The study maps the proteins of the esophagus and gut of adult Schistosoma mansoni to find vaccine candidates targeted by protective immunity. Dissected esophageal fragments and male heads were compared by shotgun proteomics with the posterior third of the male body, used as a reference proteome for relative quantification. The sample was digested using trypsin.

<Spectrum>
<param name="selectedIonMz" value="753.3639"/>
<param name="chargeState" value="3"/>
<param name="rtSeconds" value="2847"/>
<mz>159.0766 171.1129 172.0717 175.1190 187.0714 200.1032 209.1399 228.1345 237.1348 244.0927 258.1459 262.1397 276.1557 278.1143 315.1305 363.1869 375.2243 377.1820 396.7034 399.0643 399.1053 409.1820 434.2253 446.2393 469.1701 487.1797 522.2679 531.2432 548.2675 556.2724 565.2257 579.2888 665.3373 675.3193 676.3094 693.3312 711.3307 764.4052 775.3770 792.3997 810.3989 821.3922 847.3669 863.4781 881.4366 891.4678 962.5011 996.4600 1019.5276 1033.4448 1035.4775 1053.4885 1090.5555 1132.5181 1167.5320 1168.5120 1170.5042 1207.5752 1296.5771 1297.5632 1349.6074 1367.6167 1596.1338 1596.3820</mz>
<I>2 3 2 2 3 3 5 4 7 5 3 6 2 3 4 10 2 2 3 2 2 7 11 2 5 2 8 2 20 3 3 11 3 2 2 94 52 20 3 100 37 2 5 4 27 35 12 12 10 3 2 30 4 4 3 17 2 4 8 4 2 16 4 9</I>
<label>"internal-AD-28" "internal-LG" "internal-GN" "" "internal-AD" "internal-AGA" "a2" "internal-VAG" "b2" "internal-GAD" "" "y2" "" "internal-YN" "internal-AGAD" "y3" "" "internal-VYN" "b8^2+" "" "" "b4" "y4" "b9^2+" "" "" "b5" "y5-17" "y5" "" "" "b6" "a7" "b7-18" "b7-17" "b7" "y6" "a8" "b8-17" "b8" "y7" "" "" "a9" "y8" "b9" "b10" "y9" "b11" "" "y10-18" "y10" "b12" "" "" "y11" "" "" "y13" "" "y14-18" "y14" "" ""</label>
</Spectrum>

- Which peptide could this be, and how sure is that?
  HVGDLGNVVAGADGN[+0.9840]AVYNATDK (confidence 99%)

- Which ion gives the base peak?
  The peak at m/z 792.3997 is b8: the first 8 residues (HVGDLGNV), charge 1+.